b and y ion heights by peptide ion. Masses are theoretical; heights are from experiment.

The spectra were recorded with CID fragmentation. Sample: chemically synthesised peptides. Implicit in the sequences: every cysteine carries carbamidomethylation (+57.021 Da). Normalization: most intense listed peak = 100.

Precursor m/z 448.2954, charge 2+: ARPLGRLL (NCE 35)
132.102 1 = y1
219.645 3 = b4 2+
228.146 26 = b2
245.186 3 = y2
326.206 26 = b6 2+
334.726 30 = y6 2+
382.748 16 = b7 2+
412.777 3 = y7 2+
438.282 17 = b4
458.309 6 = y4
495.304 2 = b5
571.393 3 = y5
651.405 2 = b6
668.445 100 = y6
764.489 2 = b7

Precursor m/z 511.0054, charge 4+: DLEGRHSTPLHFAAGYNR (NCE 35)
175.119 2 = y1
229.118 6 = b2
289.162 2 = y2
290.646 2 = y5 2+
354.675 4 = b6 2+
358.161 2 = b3
382.533 2 = y10 3+
398.191 5 = b7 2+
399.698 9 = y7 2+
415.182 21 = b4
416.216 2 = y11 3+
445.226 2 = y12 3+
448.715 6 = b8 2+
452.225 6 = y3
464.234 32 = b12 3+
468.228 7 = y8 2+
487.913 47 = b13 3+
490.913 3 = y13 3+
497.241 5 = b9 2+
524.770 2 = y9 2+
530.599 3 = b15 3+
542.946 2 = y14 3+
553.783 11 = b10 2+
561.954 31 = y15 3+
571.283 1 = b5
573.296 18 = y10 2+
580.284 40 = y5
604.968 100 = y16 3+
622.313 22 = b11 2+
622.968 26 = b17 3+
623.820 10 = y11 2+
642.662 2 = y17 3+
651.321 28 = y6
667.336 7 = y12 2+
695.847 2 = b12 2+
708.342 3 = b6
735.865 1 = y13 2+
795.374 2 = b7
798.389 9 = y7
896.422 1 = b8

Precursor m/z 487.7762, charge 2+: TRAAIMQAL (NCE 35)
203.139 12 = y2
258.156 3 = b2
329.193 3 = b3
331.198 8 = y3
386.710 11 = b7 2+
400.230 5 = b4
422.229 100 = b8 2+
462.238 18 = y4
513.314 23 = b5
575.322 2 = y5
644.355 13 = b6
646.359 1 = y6
717.396 4 = y7
772.413 29 = b7
843.451 15 = b8

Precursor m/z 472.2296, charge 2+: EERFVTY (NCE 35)
182.081 96 = y1
259.092 1 = b2
283.129 100 = y2
381.693 12 = b6 2+
382.197 7 = y3
415.194 4 = b3
529.266 3 = y4
562.262 4 = b4
661.330 44 = b5
685.367 5 = y5
762.378 59 = b6

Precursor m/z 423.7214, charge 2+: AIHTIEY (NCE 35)
182.081 50 = y1
311.124 5 = y2
322.187 2 = b3
333.184 7 = b6 2+
536.319 10 = b5
665.362 100 = b6

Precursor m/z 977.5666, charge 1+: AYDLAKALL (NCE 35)
350.135 6 = b3
444.318 6 = y4
463.219 5 = b4
515.355 3 = y5
534.256 22 = b5
628.439 4 = y6
662.351 11 = b6
733.388 56 = b7
743.466 2 = y7
846.472 100 = b8

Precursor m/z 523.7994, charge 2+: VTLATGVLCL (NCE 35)
201.123 2 = b2
292.133 23 = y2
314.207 3 = b3
385.245 20 = b4
405.217 100 = y3
486.292 18 = b5
504.285 5 = y4
543.314 5 = b6
561.307 26 = y5
642.382 91 = b7
662.354 27 = y6
733.391 10 = y7
755.466 21 = b8
846.475 2 = y8
915.497 23 = b9